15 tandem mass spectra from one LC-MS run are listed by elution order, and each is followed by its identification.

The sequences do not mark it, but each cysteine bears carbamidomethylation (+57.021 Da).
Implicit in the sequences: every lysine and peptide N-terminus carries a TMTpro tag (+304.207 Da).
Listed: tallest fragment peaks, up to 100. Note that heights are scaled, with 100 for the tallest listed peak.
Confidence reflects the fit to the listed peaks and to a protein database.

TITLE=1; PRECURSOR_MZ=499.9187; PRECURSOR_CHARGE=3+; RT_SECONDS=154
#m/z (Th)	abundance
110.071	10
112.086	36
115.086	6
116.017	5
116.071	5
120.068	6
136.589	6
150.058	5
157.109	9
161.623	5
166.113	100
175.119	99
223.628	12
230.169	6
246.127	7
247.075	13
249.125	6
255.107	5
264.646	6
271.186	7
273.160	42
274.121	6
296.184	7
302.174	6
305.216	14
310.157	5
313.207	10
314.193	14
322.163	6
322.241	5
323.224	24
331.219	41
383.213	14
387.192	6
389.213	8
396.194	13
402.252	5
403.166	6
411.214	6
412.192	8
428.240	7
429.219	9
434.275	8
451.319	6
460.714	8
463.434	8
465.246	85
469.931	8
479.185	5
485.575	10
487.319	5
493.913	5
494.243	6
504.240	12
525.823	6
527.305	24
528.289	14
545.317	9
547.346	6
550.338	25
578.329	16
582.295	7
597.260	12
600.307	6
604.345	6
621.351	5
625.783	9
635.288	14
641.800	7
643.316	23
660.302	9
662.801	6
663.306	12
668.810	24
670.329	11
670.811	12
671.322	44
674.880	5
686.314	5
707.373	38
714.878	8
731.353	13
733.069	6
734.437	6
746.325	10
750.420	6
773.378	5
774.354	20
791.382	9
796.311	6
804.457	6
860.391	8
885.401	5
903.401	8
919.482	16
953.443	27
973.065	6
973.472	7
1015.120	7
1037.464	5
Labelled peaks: 175.119: y1, 331.219: y2, 166.113: y2(2+), 223.628: y3(2+), 545.317: y4, 273.160: y4(2+), 791.382: y6, 396.194: y6(2+), 460.714: y7(2+), 465.246: b1, 578.329: b2, 707.373: b3, 953.443: b5, 157.109: y1-H2O, 313.207: y2-H2O, 314.193: y2-NH3, 428.240: y3-H2O, 429.219: y3-NH3, 527.305: y4-H2O, 528.289: y4-NH3, 264.646: y4-NH3(2+), 643.316: y5-NH3, 322.163: y5-NH3(2+), 773.378: y6-H2O, 774.354: y6-NH3, 387.192: y6-H2O(2+), 903.401: y7-NH3, 550.338: a2, 493.913: prec-H2O(3+), 494.243: prec-NH3(3+), 247.075: int(MD), 112.086: Imm-R-NH3, 305.216: whole tag
Assignment: CLEMDVDRR (99%)
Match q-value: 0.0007
Protein: Serine/threonine-protein kinase PAK 3 (PAK3, O75914)
Protein positions: 514-522
Neutral mass: 1496.734 Da

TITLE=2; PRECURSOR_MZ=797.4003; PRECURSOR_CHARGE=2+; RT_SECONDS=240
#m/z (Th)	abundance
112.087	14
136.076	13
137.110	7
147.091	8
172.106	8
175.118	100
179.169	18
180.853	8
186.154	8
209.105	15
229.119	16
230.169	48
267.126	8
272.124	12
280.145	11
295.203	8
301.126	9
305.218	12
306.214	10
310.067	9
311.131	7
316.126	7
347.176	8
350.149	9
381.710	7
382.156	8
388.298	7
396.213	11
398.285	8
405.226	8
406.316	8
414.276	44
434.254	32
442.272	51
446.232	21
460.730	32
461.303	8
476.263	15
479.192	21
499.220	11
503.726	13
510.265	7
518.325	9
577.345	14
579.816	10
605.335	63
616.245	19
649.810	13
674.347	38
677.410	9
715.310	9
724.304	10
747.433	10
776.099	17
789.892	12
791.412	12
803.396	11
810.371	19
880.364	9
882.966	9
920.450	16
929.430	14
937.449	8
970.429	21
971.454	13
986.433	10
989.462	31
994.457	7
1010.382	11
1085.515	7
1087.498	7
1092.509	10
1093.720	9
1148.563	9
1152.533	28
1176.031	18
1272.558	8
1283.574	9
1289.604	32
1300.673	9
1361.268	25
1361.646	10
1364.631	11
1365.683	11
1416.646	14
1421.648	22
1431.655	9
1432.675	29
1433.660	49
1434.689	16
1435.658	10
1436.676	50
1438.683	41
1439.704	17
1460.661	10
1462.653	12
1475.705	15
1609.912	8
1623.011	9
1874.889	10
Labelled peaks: 175.118: y1, 446.232: y4, 674.347: y6, 803.396: y7, 989.462: y8, 1152.533: y9, 442.272: b1, 605.335: b2, 791.412: b3, 920.450: b4, 510.265: b5(2+), 1148.563: b6, 971.454: y8-H2O, 414.276: a1, 577.345: a2, 272.124: int(VGD), 479.192: int(YWE), 112.087: Imm-R-NH3, 136.076: Imm-Y
Assignment: HYWEVEVGDR (99%)
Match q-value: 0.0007
Neutral mass: 1592.786 Da

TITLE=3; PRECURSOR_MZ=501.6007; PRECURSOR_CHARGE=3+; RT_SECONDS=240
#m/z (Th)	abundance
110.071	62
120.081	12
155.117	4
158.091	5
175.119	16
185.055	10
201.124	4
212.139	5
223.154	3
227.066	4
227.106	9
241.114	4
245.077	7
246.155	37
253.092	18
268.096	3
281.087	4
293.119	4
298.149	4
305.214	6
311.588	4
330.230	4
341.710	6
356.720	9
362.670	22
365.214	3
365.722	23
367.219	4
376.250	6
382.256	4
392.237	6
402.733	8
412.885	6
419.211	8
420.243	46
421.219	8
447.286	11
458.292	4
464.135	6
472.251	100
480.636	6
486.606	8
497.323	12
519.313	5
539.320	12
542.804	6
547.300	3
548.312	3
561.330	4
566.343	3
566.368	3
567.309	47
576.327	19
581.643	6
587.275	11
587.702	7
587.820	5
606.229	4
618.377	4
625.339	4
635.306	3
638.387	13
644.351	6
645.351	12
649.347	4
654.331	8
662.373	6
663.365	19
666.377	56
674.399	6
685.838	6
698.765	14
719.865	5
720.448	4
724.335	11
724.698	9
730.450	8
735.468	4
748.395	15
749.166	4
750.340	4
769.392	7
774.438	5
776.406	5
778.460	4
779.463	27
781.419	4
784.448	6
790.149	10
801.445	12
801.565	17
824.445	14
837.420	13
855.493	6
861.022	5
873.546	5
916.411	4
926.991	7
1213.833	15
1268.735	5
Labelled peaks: 175.119: y1, 246.155: y2, 472.251: y4, 587.275: y5, 724.335: y6, 362.670: y6(2+), 837.420: y7, 419.211: y7(2+), 420.243: b1, 567.309: b2, 666.377: b3, 779.463: b4, 158.091: y1-NH3, 638.387: a3, 253.092: int(HD), 110.071: Imm-H, 120.081: Imm-F, 305.214: whole tag
Assignment: DFVLHDPEAR (99%)
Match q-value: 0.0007
Protein: Inactive dipeptidyl peptidase 10 (DPP10, Q8N608)
Protein positions: 78-87
Neutral mass: 1501.780 Da

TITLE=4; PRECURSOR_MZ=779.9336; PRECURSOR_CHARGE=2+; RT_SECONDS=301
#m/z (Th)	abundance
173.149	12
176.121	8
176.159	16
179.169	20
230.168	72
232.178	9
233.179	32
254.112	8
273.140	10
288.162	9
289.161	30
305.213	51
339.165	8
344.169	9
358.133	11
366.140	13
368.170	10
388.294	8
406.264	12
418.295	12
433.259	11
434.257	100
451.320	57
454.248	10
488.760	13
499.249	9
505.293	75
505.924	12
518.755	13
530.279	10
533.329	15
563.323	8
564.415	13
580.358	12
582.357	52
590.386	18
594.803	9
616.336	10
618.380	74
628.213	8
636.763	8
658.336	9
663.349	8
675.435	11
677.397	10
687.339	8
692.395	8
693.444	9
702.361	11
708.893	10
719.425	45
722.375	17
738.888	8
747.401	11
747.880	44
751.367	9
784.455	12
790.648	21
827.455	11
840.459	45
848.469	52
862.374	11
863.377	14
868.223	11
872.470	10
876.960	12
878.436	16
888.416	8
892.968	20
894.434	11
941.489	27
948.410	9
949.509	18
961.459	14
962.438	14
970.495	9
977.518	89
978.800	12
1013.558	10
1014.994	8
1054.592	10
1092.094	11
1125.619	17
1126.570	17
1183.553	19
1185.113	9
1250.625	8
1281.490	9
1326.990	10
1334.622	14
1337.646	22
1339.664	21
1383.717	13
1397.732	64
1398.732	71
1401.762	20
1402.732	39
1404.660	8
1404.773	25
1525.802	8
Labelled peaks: 451.320: y1, 582.357: y2, 840.459: y4, 941.489: y5, 1054.592: y6, 1125.619: y7, 434.257: b1, 505.293: b2, 618.380: b3, 719.425: b4, 848.469: b5, 977.518: b6, 406.264: a1, 590.386: a3, 305.213: whole tag
Assignment: EALTEEMK (99%)
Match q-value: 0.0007
Protein: Protein phosphatase 1 regulatory subunit 21 (PPP1R21, Q6ZMI0)
Protein positions: 711-718
Neutral mass: 1557.853 Da

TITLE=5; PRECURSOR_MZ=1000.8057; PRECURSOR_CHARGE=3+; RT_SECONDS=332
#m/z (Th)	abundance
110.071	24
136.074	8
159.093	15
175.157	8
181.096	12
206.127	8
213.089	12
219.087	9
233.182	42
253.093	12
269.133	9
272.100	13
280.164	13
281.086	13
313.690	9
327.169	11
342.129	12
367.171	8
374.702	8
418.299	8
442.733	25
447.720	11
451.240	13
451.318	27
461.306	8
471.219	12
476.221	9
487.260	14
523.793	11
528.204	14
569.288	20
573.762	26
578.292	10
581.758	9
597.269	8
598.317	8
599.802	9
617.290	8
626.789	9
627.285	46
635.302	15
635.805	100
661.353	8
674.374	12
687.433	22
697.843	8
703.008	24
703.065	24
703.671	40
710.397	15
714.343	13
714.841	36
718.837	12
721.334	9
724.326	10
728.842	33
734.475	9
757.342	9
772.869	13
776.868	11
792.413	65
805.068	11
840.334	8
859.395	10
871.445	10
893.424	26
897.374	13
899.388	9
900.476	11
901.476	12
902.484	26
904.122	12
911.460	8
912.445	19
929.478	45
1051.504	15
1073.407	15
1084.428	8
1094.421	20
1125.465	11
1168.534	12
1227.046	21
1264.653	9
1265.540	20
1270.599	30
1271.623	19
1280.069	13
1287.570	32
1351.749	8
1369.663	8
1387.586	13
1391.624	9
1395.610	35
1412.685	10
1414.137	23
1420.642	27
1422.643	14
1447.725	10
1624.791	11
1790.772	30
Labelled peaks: 451.318: y1, 871.445: y4, 772.869: y10(2+), 792.413: b5, 929.478: b6, 578.292: b8(2+), 1270.599: b9, 635.805: b9(2+), 728.842: b10(2+), 1168.534: y7-NH3, 661.353: b4-NH3, 911.460: b6-H2O, 912.445: b6-NH3, 569.288: b8-H2O(2+), 626.789: b9-H2O(2+), 627.285: b9-NH3(2+), 901.476: a6, 342.129: int(PED), 617.290: int(PVYQE), 724.326: int(PEDWPV), 110.071: Imm-H, 136.074: Imm-Y, 159.093: Imm-W
Assignment: TQSGNHPEDWPVYQEGCMEK (90%)
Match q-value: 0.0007
Protein: CD82 antigen (CD82, P27701)
Protein positions: 200-219
Neutral mass: 2999.395 Da

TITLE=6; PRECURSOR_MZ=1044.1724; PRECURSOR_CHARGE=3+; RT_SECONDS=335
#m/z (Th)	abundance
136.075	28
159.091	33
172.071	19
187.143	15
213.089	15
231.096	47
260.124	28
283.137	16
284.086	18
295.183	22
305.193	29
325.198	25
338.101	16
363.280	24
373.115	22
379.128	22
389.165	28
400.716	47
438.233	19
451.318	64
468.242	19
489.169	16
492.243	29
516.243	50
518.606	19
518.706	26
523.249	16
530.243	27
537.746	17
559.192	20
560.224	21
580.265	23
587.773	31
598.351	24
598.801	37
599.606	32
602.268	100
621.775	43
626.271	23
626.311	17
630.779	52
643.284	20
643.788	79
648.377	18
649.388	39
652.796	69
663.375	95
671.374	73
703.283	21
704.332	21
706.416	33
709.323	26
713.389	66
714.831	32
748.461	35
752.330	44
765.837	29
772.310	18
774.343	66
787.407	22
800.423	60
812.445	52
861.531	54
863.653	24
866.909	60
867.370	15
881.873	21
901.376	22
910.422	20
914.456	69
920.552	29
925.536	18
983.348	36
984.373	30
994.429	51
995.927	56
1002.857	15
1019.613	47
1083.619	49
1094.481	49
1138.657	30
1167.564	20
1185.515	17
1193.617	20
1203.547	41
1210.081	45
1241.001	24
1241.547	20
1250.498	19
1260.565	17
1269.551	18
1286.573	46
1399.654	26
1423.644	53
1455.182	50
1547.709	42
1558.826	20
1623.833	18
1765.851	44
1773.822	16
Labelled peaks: 451.318: y1, 598.351: y2, 713.389: y3, 812.445: y4, 925.536: y5, 1083.619: y7, 671.374: b3, 800.423: b4, 400.716: b4(2+), 914.456: b5, 537.746: b6(2+), 1203.547: b7, 602.268: b7(2+), 652.796: b8(2+), 1547.709: b10, 774.343: b10(2+), 861.531: y5-CH4SO, 1623.833: y13-NH3, 1185.515: b7-H2O, 1286.573: b8-H2O, 643.788: b8-H2O(2+), 765.837: b10-NH3(2+), 1094.481: b17-H2O(2+), 260.124: int(TGT), 389.165: int(ETGT), 159.091: Imm-W
Assignment: HTQENCETWGVNGETGTLVDM[Oxidation]K (99%)
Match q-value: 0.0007
Protein: T-complex protein 1 subunit gamma (CCT3, P49368)
Protein positions: 470-491
Neutral mass: 3129.495 Da

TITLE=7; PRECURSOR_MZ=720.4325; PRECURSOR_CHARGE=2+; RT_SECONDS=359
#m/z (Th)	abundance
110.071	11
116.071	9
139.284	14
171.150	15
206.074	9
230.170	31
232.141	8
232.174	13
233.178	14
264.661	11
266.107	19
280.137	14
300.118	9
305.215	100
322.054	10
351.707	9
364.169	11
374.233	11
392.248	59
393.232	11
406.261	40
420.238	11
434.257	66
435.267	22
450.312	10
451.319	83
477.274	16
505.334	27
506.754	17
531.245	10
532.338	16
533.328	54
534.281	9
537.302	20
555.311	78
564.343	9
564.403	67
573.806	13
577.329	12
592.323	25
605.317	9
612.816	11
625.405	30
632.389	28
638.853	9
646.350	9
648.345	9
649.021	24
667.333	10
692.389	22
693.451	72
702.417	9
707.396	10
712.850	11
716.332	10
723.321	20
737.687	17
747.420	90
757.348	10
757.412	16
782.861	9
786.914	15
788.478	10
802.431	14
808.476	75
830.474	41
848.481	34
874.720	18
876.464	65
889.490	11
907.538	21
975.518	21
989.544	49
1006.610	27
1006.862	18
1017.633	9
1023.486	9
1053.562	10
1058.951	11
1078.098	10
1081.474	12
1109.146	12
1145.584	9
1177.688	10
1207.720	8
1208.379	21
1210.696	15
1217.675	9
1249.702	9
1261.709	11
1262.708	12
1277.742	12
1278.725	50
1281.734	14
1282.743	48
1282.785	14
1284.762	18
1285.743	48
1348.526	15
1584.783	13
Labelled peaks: 451.319: y1, 564.403: y2, 693.451: y3, 808.476: y4, 907.538: y5, 1006.610: y6, 434.257: b1, 533.328: b2, 632.389: b3, 747.420: b4, 876.464: b5, 989.544: b6, 406.261: a1, 505.334: a2, 305.215: whole tag
Assignment: EVVDELK (98%)
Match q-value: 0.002
Protein: EPM2A-interacting protein 1 (EPM2AIP1, Q7L775)
Protein positions: 439-445
Neutral mass: 1438.850 Da

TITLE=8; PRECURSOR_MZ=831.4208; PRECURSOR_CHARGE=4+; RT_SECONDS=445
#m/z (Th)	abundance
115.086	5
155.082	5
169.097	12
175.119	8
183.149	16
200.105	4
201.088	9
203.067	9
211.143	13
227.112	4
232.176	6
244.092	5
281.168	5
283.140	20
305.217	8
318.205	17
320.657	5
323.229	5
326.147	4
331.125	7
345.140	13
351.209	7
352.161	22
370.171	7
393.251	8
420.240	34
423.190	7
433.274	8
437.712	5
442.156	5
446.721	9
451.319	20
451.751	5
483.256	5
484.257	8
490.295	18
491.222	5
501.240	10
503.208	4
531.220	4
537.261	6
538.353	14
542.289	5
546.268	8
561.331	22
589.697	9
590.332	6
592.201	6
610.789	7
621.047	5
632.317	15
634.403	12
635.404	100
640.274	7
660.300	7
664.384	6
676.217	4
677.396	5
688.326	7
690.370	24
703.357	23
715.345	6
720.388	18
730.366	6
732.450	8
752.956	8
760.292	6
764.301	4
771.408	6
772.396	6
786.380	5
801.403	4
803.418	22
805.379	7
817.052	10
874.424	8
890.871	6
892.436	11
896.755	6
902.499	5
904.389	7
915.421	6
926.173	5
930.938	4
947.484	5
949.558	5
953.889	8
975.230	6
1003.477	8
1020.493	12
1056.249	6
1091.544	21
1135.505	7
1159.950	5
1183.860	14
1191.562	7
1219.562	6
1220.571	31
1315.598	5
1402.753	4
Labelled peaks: 451.319: y1, 538.353: y2, 635.404: y3, 318.205: y3(2+), 949.558: y6, 433.274: b1, 490.295: b2, 561.331: b3, 690.370: b4, 892.436: b6, 1020.493: b7, 1220.571: b9, 874.424: b6-H2O, 283.140: int(PAN), 331.125: int(SDQ), 345.140: int(GAES), 370.171: int(PANS), 483.256: int(PANSL), 484.257: int(PIIC), 305.217: whole tag
Assignment: QGAESDQAEPIICSSGAEAPANSLPSK (90%)
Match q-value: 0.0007
Protein: Mitochondrial antiviral-signaling protein (MAVS, Q7Z434)
Protein positions: 271-297
Neutral mass: 3321.654 Da

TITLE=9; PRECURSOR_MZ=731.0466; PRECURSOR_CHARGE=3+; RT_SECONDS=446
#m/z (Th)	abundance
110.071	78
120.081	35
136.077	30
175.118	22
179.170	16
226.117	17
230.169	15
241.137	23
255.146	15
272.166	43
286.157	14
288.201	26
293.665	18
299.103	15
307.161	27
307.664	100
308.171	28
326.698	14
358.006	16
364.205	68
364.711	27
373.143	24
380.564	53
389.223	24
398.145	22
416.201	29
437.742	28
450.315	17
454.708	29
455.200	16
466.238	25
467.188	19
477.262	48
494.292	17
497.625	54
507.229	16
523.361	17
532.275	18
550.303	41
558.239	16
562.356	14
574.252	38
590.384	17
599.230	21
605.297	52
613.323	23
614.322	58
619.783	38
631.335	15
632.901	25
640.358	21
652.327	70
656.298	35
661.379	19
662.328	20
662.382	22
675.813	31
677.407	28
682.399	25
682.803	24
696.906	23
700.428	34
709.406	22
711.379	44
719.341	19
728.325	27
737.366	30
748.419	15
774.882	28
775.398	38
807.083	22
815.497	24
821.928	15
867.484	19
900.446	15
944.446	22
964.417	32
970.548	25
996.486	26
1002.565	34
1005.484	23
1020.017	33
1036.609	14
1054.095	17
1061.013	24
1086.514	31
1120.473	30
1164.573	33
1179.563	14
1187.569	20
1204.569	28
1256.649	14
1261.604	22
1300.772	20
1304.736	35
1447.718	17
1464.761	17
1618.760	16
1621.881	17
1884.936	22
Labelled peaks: 175.118: y1, 288.201: y2, 532.275: y4, 631.335: y5, 775.398: y7, 1005.484: y9, 1204.569: y11, 1464.761: y13, 477.262: b2, 614.322: b3, 307.664: b3(2+), 364.205: b4(2+), 437.742: b5(2+), 494.292: b6(2+), 613.323: y5-H2O, 1187.569: y11-NH3, 1447.718: y13-NH3, 709.406: b4-H2O, 821.928: b13-NH3(2+), 110.071: Imm-H, 120.081: Imm-F
Assignment: GDHIFLQATEGSVEDIR (99%)
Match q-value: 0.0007
Protein: Signal-induced proliferation-associated 1-like protein 3 (SIPA1L3, O60292)
Protein positions: 933-949
Neutral mass: 2190.118 Da

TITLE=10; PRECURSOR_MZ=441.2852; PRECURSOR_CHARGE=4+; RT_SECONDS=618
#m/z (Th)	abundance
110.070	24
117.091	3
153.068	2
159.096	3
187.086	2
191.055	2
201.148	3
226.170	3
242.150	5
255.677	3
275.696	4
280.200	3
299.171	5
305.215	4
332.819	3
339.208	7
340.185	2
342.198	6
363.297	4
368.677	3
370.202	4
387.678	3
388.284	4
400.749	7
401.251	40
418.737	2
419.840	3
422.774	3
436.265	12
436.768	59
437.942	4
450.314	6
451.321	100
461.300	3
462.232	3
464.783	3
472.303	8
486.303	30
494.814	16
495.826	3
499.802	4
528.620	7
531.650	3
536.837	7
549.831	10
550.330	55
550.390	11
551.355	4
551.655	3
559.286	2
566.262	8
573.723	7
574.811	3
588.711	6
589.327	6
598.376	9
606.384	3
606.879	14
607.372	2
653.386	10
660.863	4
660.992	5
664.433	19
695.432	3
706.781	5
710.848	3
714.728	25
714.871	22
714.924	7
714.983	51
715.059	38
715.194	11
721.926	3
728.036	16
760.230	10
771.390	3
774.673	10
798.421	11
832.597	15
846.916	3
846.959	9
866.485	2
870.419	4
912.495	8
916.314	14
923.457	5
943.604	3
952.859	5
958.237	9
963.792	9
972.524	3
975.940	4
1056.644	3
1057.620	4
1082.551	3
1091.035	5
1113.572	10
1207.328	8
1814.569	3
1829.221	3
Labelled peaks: 451.321: y1, 550.390: y2, 275.696: y2(2+), 606.384: y8(2+), 551.355: b2, 664.433: b3, 401.251: b4(2+), 436.768: b5(2+), 486.303: b6(2+), 550.330: b7(2+), 606.879: b8(2+), 299.171: int(AVQ), 110.070: Imm-H, 305.215: whole tag
Assignment: FVLHAVQLVK (99%)
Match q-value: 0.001
Protein: Tripeptidyl-peptidase 2 (TPP2, P29144)
Protein positions: 688-697
Neutral mass: 1761.112 Da

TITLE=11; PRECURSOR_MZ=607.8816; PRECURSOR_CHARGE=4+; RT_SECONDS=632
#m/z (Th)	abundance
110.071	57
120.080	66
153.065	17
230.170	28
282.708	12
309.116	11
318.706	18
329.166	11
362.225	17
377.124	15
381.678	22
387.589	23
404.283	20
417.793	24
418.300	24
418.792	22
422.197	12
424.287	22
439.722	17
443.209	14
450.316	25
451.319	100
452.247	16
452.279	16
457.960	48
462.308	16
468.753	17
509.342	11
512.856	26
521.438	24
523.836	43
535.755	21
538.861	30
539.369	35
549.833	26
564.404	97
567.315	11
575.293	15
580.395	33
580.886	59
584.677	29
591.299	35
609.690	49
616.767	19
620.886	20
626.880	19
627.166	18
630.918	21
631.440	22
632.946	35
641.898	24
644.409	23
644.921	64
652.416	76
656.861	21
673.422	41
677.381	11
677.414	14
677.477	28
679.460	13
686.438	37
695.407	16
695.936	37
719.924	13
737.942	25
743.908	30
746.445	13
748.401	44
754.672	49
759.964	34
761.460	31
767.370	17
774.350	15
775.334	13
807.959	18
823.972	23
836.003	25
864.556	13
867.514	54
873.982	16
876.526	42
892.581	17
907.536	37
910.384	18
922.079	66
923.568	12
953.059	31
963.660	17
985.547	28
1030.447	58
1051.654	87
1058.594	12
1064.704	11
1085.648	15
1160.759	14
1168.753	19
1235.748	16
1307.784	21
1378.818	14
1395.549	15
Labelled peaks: 451.319: y1, 564.404: y2, 282.708: y2(2+), 677.477: y3, 892.581: y5, 404.283: b1, 418.792: b2(2+), 1160.759: b5, 580.886: b5(2+), 644.921: b6(2+), 876.526: b10(2+), 686.438: b7-H2O(2+), 759.964: b8-H2O(2+), 867.514: b10-H2O(2+), 644.409: int(KPN), 120.080: Imm-F
Assignment: VKPNLQTFNTILK (99%)
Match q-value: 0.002
Protein: Small ribosomal subunit protein mS39 (PTCD3, Q96EY7)
Protein positions: 328-340
Neutral mass: 2427.497 Da

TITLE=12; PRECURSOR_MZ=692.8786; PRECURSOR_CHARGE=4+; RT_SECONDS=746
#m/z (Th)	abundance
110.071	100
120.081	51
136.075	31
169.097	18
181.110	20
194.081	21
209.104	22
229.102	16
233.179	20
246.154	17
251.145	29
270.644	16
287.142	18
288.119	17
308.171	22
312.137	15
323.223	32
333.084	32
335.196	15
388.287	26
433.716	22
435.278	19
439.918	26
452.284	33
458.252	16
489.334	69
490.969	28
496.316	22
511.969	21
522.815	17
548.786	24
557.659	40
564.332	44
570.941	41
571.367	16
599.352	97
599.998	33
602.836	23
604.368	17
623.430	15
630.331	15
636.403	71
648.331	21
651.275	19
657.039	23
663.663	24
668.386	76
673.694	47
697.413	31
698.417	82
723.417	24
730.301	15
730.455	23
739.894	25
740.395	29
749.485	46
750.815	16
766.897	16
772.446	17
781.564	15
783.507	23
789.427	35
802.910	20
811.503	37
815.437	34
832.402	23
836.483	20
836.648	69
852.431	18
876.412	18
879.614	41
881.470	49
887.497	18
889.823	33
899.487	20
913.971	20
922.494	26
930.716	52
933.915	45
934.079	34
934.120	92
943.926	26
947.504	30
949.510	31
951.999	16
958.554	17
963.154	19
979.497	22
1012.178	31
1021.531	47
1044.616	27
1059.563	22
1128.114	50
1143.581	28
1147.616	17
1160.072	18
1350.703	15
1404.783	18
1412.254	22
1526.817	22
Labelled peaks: 458.252: y3, 1044.616: y6, 522.815: y6(2+), 899.487: y13(2+), 599.998: y13(3+), 979.497: y14(2+), 452.284: b1, 599.352: b2, 698.417: b3, 811.503: b4, 1143.581: b7, 789.427: b11(2+), 947.504: y14-CH4SO(2+), 1147.616: b15-NH3(2+), 783.507: a4, 333.084: int(CGD), 110.071: Imm-H, 120.081: Imm-F
Assignment: FFVLCGDLIHAM[Oxidation]PGKPWR (99%)
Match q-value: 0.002
Protein: Serine/threonine-protein phosphatase CPPED1 (CPPED1, Q9BRF8)
Protein positions: 84-101
Neutral mass: 2767.485 Da

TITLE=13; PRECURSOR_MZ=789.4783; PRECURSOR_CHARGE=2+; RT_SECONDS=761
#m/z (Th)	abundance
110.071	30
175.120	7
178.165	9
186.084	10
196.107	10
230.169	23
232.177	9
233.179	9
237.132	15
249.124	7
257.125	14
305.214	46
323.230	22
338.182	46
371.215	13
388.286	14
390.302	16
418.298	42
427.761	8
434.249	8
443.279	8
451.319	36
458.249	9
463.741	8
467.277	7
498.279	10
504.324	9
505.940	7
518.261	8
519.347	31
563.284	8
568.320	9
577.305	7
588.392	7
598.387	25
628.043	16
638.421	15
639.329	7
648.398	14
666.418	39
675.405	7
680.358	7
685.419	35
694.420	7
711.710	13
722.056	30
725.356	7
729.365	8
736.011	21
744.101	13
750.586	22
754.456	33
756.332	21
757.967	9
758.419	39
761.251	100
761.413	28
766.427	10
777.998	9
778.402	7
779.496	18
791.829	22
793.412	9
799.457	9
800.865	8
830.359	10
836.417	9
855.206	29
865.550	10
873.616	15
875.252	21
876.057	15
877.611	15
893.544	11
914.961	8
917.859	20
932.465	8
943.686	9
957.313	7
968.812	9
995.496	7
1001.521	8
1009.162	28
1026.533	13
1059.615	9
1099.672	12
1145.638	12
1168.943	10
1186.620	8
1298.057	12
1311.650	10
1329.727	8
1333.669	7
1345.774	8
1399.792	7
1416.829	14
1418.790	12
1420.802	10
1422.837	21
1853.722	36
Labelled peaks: 451.319: y1, 598.387: y2, 685.419: y3, 799.457: y4, 1059.615: y6, 418.298: b1, 519.347: b2, 666.418: b3, 779.496: b4, 893.544: b5, 648.398: b3-H2O, 390.302: a1, 638.421: a3, 865.550: a5, 305.214: whole tag
Assignment: LTFLNSFK (99%)
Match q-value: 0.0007
Neutral mass: 1576.942 Da

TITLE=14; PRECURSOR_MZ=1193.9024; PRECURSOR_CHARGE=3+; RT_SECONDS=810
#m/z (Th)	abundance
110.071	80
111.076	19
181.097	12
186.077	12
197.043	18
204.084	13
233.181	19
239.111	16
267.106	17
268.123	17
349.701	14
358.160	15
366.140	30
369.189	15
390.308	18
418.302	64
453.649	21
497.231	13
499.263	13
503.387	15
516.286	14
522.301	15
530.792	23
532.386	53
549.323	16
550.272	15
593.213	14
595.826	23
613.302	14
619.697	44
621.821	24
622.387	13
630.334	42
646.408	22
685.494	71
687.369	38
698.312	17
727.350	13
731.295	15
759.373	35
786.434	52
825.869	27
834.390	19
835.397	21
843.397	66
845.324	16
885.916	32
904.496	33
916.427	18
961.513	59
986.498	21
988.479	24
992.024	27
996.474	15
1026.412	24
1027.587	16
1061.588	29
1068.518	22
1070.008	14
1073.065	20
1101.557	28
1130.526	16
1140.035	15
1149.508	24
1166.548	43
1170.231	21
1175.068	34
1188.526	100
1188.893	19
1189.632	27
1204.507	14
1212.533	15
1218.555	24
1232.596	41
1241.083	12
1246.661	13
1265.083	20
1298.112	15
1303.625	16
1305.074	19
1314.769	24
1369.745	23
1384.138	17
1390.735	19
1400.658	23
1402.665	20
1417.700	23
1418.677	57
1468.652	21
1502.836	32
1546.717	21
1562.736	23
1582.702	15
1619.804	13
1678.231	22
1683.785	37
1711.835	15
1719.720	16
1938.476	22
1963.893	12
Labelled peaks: 516.286: y4, 630.334: y5, 759.373: y6, 988.479: y8, 1101.557: y9, 1232.596: y10, 1303.625: y11, 1417.700: y12, 1546.717: y13, 1683.785: y14, 418.302: b1, 646.408: b3, 904.496: b5, 961.513: b6, 1189.632: b8, 499.263: y4-NH3, 613.302: y5-NH3, 843.397: y7-NH3, 1400.658: y12-NH3, 1130.526: b17-NH3(2+), 1402.665: b22-NH3(2+), 390.308: a1, 503.387: a2, 358.160: int(IDE), 110.071: Imm-H, 111.076: Imm-H+i
Assignment: IIDEEGVESINDMFHENAMLQTENNNLR (99%)
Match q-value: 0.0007
Protein: Kinesin-like protein KIF21A (KIF21A, Q7Z4S6)
Protein positions: 409-436
Neutral mass: 3578.685 Da

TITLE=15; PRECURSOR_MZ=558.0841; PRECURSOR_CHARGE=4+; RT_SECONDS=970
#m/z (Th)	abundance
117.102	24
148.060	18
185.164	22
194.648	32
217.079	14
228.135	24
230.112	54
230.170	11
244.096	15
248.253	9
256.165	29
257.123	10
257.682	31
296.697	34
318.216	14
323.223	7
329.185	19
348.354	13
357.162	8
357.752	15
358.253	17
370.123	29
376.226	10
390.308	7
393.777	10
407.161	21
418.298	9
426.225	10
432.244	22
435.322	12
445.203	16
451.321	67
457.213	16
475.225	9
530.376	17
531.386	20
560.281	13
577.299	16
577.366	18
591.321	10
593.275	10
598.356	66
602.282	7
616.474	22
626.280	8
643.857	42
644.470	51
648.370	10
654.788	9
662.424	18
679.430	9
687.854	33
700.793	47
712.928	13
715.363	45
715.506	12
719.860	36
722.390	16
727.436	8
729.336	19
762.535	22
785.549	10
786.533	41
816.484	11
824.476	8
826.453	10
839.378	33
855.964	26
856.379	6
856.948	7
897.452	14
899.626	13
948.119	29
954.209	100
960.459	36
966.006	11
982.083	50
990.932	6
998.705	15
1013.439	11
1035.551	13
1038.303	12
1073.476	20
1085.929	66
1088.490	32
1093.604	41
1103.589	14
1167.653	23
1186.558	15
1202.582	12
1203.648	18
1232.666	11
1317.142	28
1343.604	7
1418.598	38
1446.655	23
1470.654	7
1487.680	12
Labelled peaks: 451.321: y1, 598.356: y2, 1103.589: y6, 722.390: y9(2+), 418.298: b1, 531.386: b2, 644.470: b3, 715.506: b4, 786.533: b5, 899.626: b6, 998.705: b7, 390.308: a1, 616.474: a3
Assignment: LLLAALVQDYVQM[Oxidation]K (99%)
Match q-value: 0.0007
Neutral mass: 2228.307 Da

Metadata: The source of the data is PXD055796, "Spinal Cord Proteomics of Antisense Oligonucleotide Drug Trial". The sample analysed here came from Homo sapiens. Conditions of this sample: run type: fraction series; material: spinal cord tissue; extract: high-pH reversed-phase peptide fraction; fraction: 54. Peptides were produced with trypsin as the protease. Spectra from Orbitrap Astral, fragmentation method HCD.